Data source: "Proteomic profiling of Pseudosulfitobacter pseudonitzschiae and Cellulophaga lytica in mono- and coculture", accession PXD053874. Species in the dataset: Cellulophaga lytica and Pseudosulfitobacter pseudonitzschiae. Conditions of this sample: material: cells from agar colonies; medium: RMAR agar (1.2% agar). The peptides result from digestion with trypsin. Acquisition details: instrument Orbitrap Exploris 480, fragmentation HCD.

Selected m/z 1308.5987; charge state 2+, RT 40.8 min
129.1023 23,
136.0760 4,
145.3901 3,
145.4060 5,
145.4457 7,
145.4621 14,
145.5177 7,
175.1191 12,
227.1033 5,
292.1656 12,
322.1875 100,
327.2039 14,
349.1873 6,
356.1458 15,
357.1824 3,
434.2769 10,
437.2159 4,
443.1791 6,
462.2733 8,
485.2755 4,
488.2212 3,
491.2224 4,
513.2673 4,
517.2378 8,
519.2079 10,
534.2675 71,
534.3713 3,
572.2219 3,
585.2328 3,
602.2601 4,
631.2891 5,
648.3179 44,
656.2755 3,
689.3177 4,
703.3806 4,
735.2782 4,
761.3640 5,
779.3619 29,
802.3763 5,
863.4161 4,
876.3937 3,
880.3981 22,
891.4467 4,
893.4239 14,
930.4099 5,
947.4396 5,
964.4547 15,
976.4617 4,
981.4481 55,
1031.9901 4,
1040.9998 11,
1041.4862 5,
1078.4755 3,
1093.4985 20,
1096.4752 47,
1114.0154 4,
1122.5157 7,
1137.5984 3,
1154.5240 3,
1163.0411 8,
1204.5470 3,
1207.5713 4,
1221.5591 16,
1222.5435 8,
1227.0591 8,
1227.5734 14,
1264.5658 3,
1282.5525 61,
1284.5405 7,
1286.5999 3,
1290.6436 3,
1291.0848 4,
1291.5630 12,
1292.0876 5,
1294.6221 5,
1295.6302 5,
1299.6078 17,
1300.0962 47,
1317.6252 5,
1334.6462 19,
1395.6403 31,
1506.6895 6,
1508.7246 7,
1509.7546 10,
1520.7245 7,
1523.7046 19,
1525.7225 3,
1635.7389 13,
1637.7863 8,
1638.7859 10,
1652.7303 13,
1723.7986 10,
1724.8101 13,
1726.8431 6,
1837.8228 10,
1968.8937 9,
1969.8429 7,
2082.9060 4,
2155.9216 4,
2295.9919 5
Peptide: YKGLGEMNAEQLWDTTMNPDFR
Confidence: 0.99
Modified residues: none
Chemical formula: C114H170N30O37S2
Error: +1.7 ppm
Explained intensity: 68%
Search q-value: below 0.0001
Annotation: y2 (322.19), y4 (534.27), y10 (1282.55), y8 (981.45), y9 (1096.48), prec-NH3(2+) (1300.10), y5 (648.32), y11 (1395.64), y7 (880.40), b10 (1093.50), y12 (1523.70), b12 (1334.65), prec-H2O(2+) (1299.61), b11 (1221.56), b9 (964.45), b8 (893.42), y14 isotope (1724.81), y13 (1652.73), b14 (1635.74), y1 (175.12), b2 (292.17), y14 (1723.80), a4 (434.28), b16 (1837.82), b17 (1968.89), b4 (462.27), y21(2+) (1227.06), y4-NH3 (517.24), b13 (1520.72), b3 (349.19), y12-NH3 (1506.69), b7-H2O (761.36), b9-NH3 (947.44), b12-NH3 (1317.63), y5-NH3 (631.29), b18 (2082.91), Imm-Y (136.08), y3 (437.22), y11-H2O(2+) (689.32), b8-NH3 (876.39), b11-NH3 (1204.55), y9-H2O (1078.48)